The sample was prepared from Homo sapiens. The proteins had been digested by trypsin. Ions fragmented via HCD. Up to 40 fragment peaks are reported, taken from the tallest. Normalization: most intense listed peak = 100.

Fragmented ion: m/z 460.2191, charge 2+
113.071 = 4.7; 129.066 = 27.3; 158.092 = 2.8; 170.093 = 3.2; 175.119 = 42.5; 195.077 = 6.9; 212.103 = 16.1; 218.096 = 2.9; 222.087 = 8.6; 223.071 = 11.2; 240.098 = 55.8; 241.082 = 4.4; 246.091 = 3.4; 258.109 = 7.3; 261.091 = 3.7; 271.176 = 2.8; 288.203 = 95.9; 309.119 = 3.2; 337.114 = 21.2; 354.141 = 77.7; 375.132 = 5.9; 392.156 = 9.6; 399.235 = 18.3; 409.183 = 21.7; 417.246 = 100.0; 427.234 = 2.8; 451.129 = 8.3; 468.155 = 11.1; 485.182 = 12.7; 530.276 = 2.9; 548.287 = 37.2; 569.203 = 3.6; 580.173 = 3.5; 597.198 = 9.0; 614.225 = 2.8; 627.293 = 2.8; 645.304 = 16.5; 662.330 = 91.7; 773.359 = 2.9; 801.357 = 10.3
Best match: EQNMELR - 0.99
PTMs: none; Chemical formula: C36H62N12O14S; Calculated mass: 918.4229 Da; Backbone bonds with an ion: 5 of 6; Protein: T-complex protein 10A homolog 1 (TCP10L, Q8TDR4); Protein's organism: Homo sapiens; Residues the ladder does not order: E1-Q2
Identified fragments: 158.092 -> y1-NH3, 175.119 -> y1, 218.096 -> int. NM-CO, 240.098 -> b2-H2O, 241.082 -> b2-NH3, 246.091 -> int. NM, 258.109 -> b2, 261.091 -> int. ME, 271.176 -> y2-NH3, 288.203 -> y2, 354.141 -> b3-H2O, 375.132 -> int. NME, 399.235 -> y3-H2O, 417.246 -> y3, 485.182 -> b4-H2O, 530.276 -> y4-H2O, 548.287 -> y4, 614.225 -> b5-H2O, 645.304 -> y5-NH3, 662.330 -> y5, 773.359 -> y6-NH3